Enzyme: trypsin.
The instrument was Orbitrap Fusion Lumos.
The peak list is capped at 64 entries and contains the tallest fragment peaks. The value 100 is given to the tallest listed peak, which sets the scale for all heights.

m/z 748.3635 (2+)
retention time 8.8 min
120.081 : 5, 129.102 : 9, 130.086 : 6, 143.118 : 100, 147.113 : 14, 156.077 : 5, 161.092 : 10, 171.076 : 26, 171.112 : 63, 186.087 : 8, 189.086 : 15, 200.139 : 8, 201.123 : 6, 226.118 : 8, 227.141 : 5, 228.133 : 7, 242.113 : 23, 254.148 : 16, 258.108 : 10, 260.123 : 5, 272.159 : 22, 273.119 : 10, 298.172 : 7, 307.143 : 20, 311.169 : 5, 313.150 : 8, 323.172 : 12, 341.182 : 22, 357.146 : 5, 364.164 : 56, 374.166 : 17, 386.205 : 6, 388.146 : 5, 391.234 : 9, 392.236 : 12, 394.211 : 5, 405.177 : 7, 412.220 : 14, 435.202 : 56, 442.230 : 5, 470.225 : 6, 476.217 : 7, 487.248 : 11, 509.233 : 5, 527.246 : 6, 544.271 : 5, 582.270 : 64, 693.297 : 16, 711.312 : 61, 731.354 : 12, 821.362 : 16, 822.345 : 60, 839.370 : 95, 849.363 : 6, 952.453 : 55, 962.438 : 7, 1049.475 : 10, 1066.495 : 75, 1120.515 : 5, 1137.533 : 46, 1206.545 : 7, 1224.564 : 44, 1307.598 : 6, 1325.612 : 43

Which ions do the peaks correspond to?
y1 +K = 147.11, y2 +C[+57.0215] = 307.14, y3 +G = 364.16, y4 +A = 435.20, y5 +F = 582.27, y6 +E = 711.31, y7 +Q = 839.37, y8 +I = 952.45, y9 +N = 1066.50, y10 +A = 1137.53, y11 +S = 1224.56, y12 +T = 1325.61, b2 +AV = 171.11, b3 +T = 272.16, b6 +SAN = 544.27, y1-H2O = 129.10, y1-NH3 = 130.09, y6-H2O = 693.30, y7-H2O = 821.36, y7-NH3 = 822.35, y9-NH3 = 1049.48, y10-NH3 = 1120.52, y11-H2O = 1206.55, y12-H2O = 1307.60, b3-H2O = 254.15, b4-H2O = 341.18, b5-H2O = 412.22, b6-NH3 = 527.25, a2 = 143.12, internal-TS-CO = 161.09, internal-TS-H2O = 171.08, internal-AN = 186.09, internal-TS = 189.09, internal-NI-CO = 200.14, internal-VT = 201.12, internal-NI = 228.13, internal-TSA-H2O = 242.11, internal-QE = 258.11, internal-TSA = 260.12, internal-SAN = 273.12, internal-TSAN = 374.17, internal-SANI = 386.21, internal-QEF = 405.18, imm(F) = 120.08

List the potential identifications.
AVTSANIQEFAGC[+57.0215]K
Match confidence: confident, 99%

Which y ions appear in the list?
y1, y2, y3, y4, y5, y6, y7, y8, y9, y10, y11 and y12.

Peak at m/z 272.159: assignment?
m/z 272.159 = b3; the first 3 residues (AVT), charge 1+.

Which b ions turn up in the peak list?
b2, b3 and b6.

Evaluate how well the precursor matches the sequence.
The mass error is -0.8 ppm, as the calculated m/z is 748.3641.